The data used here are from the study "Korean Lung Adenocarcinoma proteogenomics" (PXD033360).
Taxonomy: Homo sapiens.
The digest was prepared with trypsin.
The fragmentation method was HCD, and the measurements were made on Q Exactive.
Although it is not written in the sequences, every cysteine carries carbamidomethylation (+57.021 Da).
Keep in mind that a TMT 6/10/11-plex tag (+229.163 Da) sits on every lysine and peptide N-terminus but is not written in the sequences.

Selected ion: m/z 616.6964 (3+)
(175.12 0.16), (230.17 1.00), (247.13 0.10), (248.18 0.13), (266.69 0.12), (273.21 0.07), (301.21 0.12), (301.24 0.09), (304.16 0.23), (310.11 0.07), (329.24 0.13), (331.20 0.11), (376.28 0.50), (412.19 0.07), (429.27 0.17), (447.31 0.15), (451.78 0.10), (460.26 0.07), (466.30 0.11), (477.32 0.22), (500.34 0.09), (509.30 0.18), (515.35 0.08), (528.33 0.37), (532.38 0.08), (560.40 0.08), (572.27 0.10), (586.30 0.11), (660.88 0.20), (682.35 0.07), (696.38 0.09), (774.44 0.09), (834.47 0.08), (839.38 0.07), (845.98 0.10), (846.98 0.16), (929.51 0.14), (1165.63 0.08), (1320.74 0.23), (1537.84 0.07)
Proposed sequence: AAGVPSATITW(+31.99)RK
Assignment confidence: 35%
Lower-ranked matches: n/a
Fragment assignments:
230.17,cleaved tag
376.28,y1
528.33,b4
1320.74,y9
660.88,y9++
429.27,b3
301.21,b1
266.69,y2++
500.34,a4
774.44,y12++
515.35,y2-NH3
532.38,y2
834.47,y4-NH3
273.21,a1